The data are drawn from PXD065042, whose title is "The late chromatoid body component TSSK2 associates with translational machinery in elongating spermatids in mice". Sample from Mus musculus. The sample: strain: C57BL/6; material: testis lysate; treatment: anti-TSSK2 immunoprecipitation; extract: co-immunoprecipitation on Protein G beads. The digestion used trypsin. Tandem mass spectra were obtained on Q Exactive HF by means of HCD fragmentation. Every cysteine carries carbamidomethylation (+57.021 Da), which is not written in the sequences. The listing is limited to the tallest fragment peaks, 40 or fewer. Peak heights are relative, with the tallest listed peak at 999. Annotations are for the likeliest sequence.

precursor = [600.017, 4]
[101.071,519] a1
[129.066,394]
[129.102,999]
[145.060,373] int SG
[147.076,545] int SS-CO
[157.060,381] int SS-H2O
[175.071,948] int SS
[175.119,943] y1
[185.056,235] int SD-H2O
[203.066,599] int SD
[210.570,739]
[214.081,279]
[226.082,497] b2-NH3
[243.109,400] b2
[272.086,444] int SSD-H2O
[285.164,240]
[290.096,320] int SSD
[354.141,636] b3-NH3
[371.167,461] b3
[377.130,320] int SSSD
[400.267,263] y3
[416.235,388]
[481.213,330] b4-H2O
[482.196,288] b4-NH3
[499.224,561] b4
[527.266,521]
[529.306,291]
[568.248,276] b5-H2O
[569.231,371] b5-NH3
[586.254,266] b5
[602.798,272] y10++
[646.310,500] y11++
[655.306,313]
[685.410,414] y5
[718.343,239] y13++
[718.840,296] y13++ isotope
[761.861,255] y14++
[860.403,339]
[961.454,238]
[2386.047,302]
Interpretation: QNQQSSSDSGSSSTSEDERPKR (99%)
PTMs: none; Formula: C90H149N33O44; Intensity explained: 70%; Cleavages seen: 11 of 21; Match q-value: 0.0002